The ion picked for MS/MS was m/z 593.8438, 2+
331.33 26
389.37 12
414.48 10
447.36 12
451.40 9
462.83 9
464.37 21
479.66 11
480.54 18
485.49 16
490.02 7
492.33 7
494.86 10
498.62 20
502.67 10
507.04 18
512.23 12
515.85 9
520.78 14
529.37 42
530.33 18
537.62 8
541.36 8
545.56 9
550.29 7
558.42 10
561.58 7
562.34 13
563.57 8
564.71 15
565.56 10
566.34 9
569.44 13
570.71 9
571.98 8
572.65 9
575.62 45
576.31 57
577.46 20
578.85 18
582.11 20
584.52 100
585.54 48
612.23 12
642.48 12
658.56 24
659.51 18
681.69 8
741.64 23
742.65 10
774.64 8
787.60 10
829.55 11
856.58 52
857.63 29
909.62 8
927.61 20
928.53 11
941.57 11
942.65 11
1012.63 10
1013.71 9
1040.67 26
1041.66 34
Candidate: RKEDLVDALK
Confidence: 0.99
Runners-up: none
Mods: none
Monoisotopic mass: 1185.6717 Da
Intensity explained: 35%
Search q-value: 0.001
Residues the ladder does not order: R1-E3, V6-D7
Explained peaks: [(584.52, "prec-18^2"), (856.58, "b_7"), (529.37, "b_4"), (857.63, "b_7 isotope"), (1040.67, "b_9"), (331.33, "y_3"), (658.56, "y_6"), (927.61, "b_8"), (530.33, "b_4 isotope"), (642.48, "b_5"), (928.53, "b_8 isotope"), (414.48, "b_3"), (545.56, "y_5"), (909.62, "b_8-18")]

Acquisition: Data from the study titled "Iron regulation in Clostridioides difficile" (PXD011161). Taxon: Clostridioides difficile 050-P50-2011. Conditions of this sample: material: cells (cytoplasmic proteome); genotype: wild type; treatment: high iron; dose: 15 µM iron; time: exponential growth phase; medium: Clostridium difficile minimal medium (CDMM). Peptides were produced with trypsin as the protease. The measurements used LTQ Orbitrap Elite as the mass spectrometer and CID for fragmentation. Fragment m/z values are accurate only to about 0.5.